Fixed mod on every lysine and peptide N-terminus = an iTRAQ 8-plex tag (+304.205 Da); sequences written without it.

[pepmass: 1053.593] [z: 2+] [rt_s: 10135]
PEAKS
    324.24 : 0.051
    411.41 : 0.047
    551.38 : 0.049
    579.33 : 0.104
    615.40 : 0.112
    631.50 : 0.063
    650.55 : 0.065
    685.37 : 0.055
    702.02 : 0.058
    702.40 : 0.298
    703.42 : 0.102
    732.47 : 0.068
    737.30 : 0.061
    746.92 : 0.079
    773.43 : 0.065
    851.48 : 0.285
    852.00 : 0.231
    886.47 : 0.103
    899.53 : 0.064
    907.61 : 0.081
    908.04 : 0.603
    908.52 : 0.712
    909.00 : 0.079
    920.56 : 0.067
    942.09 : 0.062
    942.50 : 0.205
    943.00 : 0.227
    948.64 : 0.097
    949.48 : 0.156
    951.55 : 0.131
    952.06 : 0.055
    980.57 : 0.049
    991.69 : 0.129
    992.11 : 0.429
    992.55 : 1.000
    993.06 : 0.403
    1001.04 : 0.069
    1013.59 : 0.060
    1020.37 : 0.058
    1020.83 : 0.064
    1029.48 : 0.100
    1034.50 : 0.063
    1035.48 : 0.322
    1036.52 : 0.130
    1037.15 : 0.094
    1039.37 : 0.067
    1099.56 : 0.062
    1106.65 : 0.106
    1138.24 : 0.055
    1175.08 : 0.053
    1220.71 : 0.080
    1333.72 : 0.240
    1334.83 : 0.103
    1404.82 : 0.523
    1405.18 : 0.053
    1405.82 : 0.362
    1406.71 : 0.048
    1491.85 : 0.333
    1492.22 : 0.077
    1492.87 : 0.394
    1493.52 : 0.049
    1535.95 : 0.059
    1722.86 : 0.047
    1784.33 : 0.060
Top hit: LNVTSTWNLASPLLSVS
Est. probability: 99%
Also possible: none found
Molecular formula: C88[13C]7H156N23[15N]O29; Bond coverage: 8 of 16; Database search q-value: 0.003; Taxon: Homo sapiens; Neutral mass: 2105.171 Da; Order not fixed by the main ion series: L1-V3, S5-T6, P12-S17
Fragment ions: 1404.82 [b10], 1491.85 [b11], 702.40 [y7], 1333.72 [b9], 615.40 [y6], 1106.65 [b7], 1334.83 [b9 13C], 886.47 [y9], 703.42 [y7 13C], 1220.71 [b8], 732.47 [b4], 920.56 [b6], 773.43 [y8], 631.50 [b3], 685.37 [y7-NH3]

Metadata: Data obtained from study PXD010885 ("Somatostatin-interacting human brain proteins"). The material is from Homo sapiens. Sample details: material: brain frontal lobe extract; clinical group: non-dementia postmortem; extract: streptavidin affinity capture eluate with biotinylated somatostatin peptide baits; mixed baits: SST28, SST14, SST14Δ7–10 control. Protease: trypsin. Instrument: Orbitrap Fusion ETD, CID. Fragment tolerance: 0.5 m/z.